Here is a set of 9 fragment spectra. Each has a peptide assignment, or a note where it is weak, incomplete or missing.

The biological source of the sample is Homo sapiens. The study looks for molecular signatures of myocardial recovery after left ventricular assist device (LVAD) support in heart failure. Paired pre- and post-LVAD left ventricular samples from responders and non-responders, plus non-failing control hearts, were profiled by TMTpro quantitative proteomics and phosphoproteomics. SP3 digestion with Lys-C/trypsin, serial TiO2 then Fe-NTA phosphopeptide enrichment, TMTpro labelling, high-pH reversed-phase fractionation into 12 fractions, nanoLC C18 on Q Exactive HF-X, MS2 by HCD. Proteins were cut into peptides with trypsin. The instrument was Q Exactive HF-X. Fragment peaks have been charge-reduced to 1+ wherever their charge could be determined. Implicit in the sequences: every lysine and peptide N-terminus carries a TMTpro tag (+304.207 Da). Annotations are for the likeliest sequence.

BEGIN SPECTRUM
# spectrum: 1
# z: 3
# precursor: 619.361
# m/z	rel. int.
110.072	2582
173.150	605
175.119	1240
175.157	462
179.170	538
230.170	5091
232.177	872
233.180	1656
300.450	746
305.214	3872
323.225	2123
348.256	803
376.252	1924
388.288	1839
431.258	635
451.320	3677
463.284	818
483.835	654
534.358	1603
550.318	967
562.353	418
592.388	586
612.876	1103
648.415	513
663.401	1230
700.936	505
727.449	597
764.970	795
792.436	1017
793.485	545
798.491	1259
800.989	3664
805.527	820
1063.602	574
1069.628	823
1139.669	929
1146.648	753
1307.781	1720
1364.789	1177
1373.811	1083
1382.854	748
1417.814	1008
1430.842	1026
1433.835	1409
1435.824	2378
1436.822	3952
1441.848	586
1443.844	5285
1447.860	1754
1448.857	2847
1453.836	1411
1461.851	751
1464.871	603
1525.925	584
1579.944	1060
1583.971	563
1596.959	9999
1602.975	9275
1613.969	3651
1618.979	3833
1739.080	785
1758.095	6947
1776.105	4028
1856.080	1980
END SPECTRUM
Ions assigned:
- y1 +K, 451.32
- b2 +SA, 463.28
- b3 +S, 550.32
- b4 +L, 663.40
- b5 +E, 792.44
- y3-H3PO4^2+, 483.84
- y6-H3PO4^2+, 648.42
- b7-H3PO4, 1307.78
- p, 1856.08
- whole tag, 305.21
Candidates:
* SASLET[Phospho]KK (confidence 0.75)
* SASLEKT[Phospho]K (confidence 0.10)
Two adjacent residues could be the other way round.

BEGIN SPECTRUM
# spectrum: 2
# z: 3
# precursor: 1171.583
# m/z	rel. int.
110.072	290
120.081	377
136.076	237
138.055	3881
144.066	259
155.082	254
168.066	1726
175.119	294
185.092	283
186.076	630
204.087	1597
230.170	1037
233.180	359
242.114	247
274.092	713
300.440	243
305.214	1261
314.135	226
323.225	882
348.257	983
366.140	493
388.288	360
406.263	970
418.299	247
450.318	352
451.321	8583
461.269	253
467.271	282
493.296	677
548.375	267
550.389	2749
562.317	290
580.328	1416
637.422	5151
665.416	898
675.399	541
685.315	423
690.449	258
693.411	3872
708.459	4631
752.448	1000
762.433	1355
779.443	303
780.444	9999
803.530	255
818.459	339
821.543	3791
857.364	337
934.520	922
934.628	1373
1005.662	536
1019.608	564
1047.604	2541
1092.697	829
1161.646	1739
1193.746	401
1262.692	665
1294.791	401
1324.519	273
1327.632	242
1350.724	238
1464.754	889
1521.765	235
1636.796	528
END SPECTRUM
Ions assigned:
- y1 +K, 451.32
- y2 +V, 550.39
- y3 +S, 637.42
- y4 +A, 708.46
- y5 +L, 821.54
- y6 +I, 934.63
- y7 +A, 1005.66
- y8 +S, 1092.70
- y9 +T, 1193.75
- y10 +T, 1294.79
- b1 +T, 406.26
- b2 +S, 493.30
- b3 +S, 580.33
- b4 +L, 693.41
- b5 +S, 780.44
- b7 +PG, 934.52
- b8 +L, 1047.60
- b9 +N, 1161.65
- b10 +T, 1262.69
- y4-H2O, 690.45
- y5-H2O, 803.53
- y13-H2O^2+, 818.46
- b3-H2O, 562.32
- b4-H2O, 675.40
- b5-H2O, 762.43
- a4, 665.42
- a5, 752.45
- a8, 1019.61
- internal-PG, 155.08
- internal-SP, 185.09
- internal-SPG, 242.11
- whole tag, 305.21
Candidates:
* TSSLSPGLNTS[Phospho]NGDGSETETTSAILASVK (confidence 0.35)
* TSSLSPGLNTSNGDGSET[Phospho]ETTSAILASVK (confidence 0.30)
* TSSLSPGLNTSNGDGS[Phospho]ETETTSAILASVK (confidence 0.30)
Too few site-determining ions to place the modification firmly.

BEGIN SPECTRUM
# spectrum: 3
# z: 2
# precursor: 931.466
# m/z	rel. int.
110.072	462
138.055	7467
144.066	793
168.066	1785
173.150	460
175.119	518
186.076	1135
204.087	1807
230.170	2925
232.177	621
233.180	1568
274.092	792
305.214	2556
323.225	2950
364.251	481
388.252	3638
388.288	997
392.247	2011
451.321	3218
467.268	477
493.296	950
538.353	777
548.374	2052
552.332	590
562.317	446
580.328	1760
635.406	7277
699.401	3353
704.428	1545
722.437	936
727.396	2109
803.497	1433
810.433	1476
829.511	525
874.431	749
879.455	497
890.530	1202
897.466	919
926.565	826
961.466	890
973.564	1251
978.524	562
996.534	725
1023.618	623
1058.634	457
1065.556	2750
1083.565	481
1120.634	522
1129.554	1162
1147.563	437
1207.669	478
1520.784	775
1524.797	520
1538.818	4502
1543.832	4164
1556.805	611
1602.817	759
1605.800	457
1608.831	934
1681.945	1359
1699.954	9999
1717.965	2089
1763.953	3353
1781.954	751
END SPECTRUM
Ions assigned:
- y1 +K, 451.32
- y2 +S, 538.35
- y3 +P, 635.41
- b1 +S, 392.25
- b2 +T, 493.30
- b3 +S, 580.33
- b4 +F, 727.40
- b5 +M[Oxidation], 874.43
- b6 +S, 961.47
- y4-H3PO4, 704.43
- y5-H3PO4, 803.50
- y6-H3PO4, 890.53
- b3-H2O, 562.32
- b5-CH4SO, 810.43
- b6-CH4SO, 897.47
- b7-CH4SO, 996.53
- b8-H3PO4, 1129.55
- a1, 364.25
- a3, 552.33
- a4, 699.40
- whole tag, 305.21
Candidates:
* STSFM[Oxidation]SVS[Phospho]PSK (confidence 0.98)
Matched intensity: 33%; Backbone bonds with an ion: 9 of 10; Residues the ladder does not order: V7-S8

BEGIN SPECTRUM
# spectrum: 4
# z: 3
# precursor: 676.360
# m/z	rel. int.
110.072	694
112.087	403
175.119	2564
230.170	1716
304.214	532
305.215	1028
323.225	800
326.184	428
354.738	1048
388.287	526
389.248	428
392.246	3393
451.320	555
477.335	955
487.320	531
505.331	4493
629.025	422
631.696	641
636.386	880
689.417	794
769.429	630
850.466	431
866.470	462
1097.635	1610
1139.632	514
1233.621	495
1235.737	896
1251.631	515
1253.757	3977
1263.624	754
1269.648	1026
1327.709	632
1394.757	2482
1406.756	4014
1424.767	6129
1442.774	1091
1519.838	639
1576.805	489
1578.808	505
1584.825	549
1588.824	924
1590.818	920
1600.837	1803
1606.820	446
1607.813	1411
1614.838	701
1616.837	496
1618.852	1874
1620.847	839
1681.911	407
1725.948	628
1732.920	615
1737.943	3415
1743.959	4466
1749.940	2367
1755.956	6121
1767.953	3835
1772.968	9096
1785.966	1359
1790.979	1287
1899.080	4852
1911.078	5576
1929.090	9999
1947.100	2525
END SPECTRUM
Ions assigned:
- y1 +R, 175.12
- y2^2+ +K, 304.21
- y3^2+ +T, 354.74
- b1 +S, 392.25
- b2 +L, 505.33
- b4 +PS, 689.42
- y4-H3PO4^2+, 389.25
- y8-H3PO4, 1139.63
- y10-H3PO4, 1327.71
- y11-H3PO4, 1424.77
- y12-H3PO4^2+, 769.43
- b2-H2O, 487.32
- a2, 477.34
- R-NH3 immonium, 112.09
- whole tag, 305.22
Candidates:
* SLPSTSSTSS[Phospho]TKR (confidence 0.45)
* SLPSTSSTS[Phospho]STKR (confidence 0.10)
* SLPSTS[Phospho]STSSTKR (confidence 0.10)
* SLPSTSS[Phospho]TSSTKR (confidence 0.10)
Too few site-determining ions to place the modification firmly.

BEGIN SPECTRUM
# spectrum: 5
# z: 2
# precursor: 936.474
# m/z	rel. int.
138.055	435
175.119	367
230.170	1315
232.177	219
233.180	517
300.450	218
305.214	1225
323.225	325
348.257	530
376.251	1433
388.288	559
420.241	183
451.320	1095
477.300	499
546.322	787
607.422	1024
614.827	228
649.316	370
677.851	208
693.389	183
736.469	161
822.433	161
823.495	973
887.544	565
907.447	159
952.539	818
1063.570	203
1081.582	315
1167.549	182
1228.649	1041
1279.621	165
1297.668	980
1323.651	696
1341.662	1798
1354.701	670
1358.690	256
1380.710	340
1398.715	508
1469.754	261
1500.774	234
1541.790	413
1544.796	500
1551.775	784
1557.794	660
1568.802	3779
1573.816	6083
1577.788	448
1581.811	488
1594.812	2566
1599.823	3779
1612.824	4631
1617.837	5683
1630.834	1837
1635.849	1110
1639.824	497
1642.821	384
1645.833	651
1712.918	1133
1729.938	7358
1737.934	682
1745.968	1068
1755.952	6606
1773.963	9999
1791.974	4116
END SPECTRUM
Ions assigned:
- y1 +K, 451.32
- y2 +R, 607.42
- y3 +E, 736.47
- y4 +S, 823.50
- y5 +E, 952.54
- y6 +E, 1081.58
- y7 +F, 1228.65
- y7^2+, 614.83
- b1 +A, 376.25
- b2 +T, 477.30
- y6-H2O, 1063.57
- y8-H3PO4, 1297.67
- y9-H3PO4, 1398.72
- b3-H3PO4, 546.32
- b4-H3PO4, 693.39
- b5-H3PO4, 822.43
- b8-H3PO4, 1167.55
- b9-H3PO4, 1323.65
- a1, 348.26
- whole tag, 305.21
Candidates:
* ATS[Phospho]FEESERK (confidence 0.90)
Matched intensity: 15%; Backbone bonds with an ion: 9 of 9; Residues the ladder does not order: none

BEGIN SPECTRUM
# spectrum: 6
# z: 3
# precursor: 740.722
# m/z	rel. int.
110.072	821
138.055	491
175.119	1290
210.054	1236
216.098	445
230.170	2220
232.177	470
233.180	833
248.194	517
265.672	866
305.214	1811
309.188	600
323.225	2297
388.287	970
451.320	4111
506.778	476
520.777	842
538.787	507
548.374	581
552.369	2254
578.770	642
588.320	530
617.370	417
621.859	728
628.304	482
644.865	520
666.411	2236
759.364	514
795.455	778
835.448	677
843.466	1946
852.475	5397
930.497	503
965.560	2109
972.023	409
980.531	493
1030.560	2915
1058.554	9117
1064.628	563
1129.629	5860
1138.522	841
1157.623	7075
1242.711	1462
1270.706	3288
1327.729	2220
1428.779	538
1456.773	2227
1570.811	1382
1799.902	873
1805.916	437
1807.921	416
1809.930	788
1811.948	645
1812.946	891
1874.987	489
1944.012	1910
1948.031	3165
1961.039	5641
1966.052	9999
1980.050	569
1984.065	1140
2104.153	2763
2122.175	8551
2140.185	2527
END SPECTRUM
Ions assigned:
- y1 +K, 451.32
- y2 +T, 552.37
- y3 +N, 666.41
- y4 +E, 795.46
- y5 +G, 852.48
- y6 +I, 965.56
- y7 +V, 1064.63
- b7^2+, 578.77
- b8^2+ +V, 628.30
- y5-NH3, 835.45
- b2-H2O^2+, 265.67
- b3-H3PO4, 617.37
- b3-H3PO4^2+, 309.19
- b5-H3PO4, 843.47
- b6-H3PO4, 930.50
- b7-H3PO4, 1058.55
- b7-H2O, 1138.52
- b8-H3PO4, 1157.62
- b9-H3PO4, 1270.71
- b10-H3PO4, 1327.73
- b11-H3PO4, 1456.77
- b12-H3PO4, 1570.81
- internal-SQ, 216.10
- whole tag, 305.21
Candidates:
* SRS[Phospho]PESQVIGENTK (confidence 0.85)
* S[Phospho]RSPESQVIGENTK (confidence 0.15)
Too few site-determining ions to place the modification firmly.
Matched intensity: 43%; Backbone bonds with an ion: 7 of 13; Residues the ladder does not order: S1-Q7

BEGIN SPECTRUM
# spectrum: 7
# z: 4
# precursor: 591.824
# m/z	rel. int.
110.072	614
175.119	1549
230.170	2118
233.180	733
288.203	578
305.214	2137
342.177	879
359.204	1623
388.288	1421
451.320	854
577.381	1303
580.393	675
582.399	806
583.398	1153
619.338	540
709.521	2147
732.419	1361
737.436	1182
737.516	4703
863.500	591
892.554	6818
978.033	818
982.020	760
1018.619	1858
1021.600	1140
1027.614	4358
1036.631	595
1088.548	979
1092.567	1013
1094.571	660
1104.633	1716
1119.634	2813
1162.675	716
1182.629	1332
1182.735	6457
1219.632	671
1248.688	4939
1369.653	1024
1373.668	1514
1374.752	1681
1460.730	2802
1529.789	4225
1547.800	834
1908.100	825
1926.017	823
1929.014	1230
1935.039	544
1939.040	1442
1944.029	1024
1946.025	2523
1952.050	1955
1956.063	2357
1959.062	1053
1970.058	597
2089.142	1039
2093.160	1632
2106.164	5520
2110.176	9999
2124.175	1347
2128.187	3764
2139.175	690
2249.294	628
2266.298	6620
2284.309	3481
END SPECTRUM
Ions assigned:
- y1 +R, 175.12
- y3 +PS, 359.20
- y5 +TK, 892.55
- y7 +PD, 1104.63
- y9 +GS, 1248.69
- b1 +K, 737.52
- y3-NH3, 342.18
- y12-H3PO4, 1529.79
- b4-H3PO4, 1018.62
- b6-H3PO4, 1162.68
- b8-H3PO4, 1374.75
- b10-H3PO4, 1908.10
- a1, 709.52
- whole tag, 305.21
Candidates:
* KPS[Phospho]DGSPDTKPSR (confidence 0.50)
* KPSDGS[Phospho]PDTKPSR (confidence 0.45)
Too few site-determining ions to place the modification firmly.

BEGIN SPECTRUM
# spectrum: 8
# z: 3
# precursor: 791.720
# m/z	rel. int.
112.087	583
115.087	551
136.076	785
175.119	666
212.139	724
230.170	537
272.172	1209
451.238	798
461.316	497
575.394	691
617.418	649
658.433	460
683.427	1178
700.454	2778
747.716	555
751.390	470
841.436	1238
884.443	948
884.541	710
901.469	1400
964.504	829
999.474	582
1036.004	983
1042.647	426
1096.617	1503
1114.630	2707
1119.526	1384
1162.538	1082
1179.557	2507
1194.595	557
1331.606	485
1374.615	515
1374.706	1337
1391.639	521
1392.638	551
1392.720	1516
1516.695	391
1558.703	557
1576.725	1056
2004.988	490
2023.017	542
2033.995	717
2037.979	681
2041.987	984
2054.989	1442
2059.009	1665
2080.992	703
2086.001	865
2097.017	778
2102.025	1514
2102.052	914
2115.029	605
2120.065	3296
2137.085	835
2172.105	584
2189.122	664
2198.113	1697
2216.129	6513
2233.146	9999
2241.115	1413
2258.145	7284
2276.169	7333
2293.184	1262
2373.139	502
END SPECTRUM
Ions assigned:
- y1 +R, 175.12
- y2 +P, 272.17
- y6, 901.47
- y6^2+, 451.24
- y8 +YD, 1179.56
- y10 +PD, 1391.64
- b1 +R, 461.32
- b2 +R, 617.42
- b7, 1194.60
- y6-NH3, 884.44
- y7-NH3, 999.47
- y8-NH3, 1162.54
- y10-NH3, 1374.62
- y12-NH3, 1558.70
- b3-H3PO4, 700.45
- b5-H3PO4, 884.54
- b5-H2O, 964.50
- b7-H3PO4, 1096.62
- b9-H3PO4, 1374.71
- p, 2373.14
- R-NH3 immonium, 112.09
- Y immonium, 136.08
- y10 13C, 1392.64
Candidates:
* RRT[Phospho]PSPDYDFYYRPR (confidence 0.80)
* RRTPS[Phospho]PDYDFYYRPR (confidence 0.15)
Too few site-determining ions to place the modification firmly.

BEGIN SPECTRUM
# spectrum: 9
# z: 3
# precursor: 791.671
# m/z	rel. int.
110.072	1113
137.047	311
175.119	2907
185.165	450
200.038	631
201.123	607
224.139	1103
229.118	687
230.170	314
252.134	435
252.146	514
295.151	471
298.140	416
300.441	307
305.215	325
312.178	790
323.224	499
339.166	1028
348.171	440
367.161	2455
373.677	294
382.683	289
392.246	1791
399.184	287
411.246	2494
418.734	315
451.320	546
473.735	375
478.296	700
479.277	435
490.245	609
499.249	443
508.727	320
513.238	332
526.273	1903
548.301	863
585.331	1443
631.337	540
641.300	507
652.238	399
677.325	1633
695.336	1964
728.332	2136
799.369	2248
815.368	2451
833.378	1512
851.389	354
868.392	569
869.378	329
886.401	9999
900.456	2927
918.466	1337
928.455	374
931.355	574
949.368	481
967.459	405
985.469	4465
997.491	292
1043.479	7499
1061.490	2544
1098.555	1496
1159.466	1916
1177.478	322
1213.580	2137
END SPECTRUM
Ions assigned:
- y1 +R, 175.12
- y2 +H, 312.18
- y3 +V, 411.25
- y4 +D, 526.27
- y5 +D, 641.30
- y6 +S, 728.33
- y7 +A, 799.37
- y8 +S, 886.40
- y9 +V, 985.47
- y10 +L, 1098.56
- y11 +D, 1213.58
- b1 +S, 392.25
- b2 +S, 479.28
- y2-NH3, 295.15
- y8-H2O, 868.39
- y8-NH3, 869.38
- y9-H2O, 967.46
- b3-H3PO4, 548.30
- b4-H3PO4, 695.34
- b6-H3PO4, 949.37
- b8-H3PO4, 1177.48
- internal-ID-CO, 201.12
- internal-ID, 229.12
- H immonium, 110.07
- whole tag, 305.22
Candidates:
* SSS[Phospho]M[Oxidation]SS[Phospho]IDLVSASDDVHR (confidence 0.45)
* SSS[Phospho]M[Oxidation]S[Phospho]SIDLVSASDDVHR (confidence 0.45)
Too few site-determining ions to place the modification firmly.